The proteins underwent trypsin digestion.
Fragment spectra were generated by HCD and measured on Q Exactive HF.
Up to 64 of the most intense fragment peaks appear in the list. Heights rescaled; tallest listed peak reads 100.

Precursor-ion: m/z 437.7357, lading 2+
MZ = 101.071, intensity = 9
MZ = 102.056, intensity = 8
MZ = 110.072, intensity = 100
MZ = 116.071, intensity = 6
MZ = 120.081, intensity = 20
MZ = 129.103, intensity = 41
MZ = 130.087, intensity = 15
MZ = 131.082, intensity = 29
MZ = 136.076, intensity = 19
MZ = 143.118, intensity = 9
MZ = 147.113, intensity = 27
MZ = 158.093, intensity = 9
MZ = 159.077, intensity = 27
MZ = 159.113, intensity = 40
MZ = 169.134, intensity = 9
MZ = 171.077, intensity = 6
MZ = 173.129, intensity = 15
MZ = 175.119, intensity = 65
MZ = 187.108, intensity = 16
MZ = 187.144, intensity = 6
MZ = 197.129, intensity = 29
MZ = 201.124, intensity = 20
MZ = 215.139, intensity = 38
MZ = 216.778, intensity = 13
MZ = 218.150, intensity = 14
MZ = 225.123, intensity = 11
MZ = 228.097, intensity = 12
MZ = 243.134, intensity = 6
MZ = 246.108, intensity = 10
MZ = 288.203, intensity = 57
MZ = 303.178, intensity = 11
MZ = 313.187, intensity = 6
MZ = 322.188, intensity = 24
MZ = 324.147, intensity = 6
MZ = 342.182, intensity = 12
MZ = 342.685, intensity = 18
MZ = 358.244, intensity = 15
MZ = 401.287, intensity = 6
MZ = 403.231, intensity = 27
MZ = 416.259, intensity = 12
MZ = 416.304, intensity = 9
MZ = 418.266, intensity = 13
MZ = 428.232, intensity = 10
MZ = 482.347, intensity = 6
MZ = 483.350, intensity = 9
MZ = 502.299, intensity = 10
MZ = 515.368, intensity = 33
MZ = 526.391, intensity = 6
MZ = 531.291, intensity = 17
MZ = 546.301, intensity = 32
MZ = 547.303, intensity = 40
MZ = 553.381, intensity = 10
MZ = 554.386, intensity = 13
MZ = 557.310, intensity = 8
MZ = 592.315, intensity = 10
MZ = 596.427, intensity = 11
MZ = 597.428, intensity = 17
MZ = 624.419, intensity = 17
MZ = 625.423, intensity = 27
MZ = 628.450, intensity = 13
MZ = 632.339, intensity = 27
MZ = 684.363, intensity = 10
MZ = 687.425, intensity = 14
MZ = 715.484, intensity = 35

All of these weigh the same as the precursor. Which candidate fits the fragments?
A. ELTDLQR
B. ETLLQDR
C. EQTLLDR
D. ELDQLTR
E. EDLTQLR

Option A.

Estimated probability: 0.98
Peak identities: 101.071 [Q immonium]; 102.056 [a1]; 158.093 [y1-NH3]; 175.119 [y1]; 215.139 [a2]; 225.123 [b2-H2O]; 243.134 [b2]; 303.178 [y2]; 416.259 [y3]; 531.291 [y4]; 632.339 [y5]
Probably mixed in: RVLIAAHGNSLR/3 at m/z 436.26, with 288.203 [y2]; 482.347 [b4]; 546.301 [y5]; 553.381 [b5]; 624.419 [b6]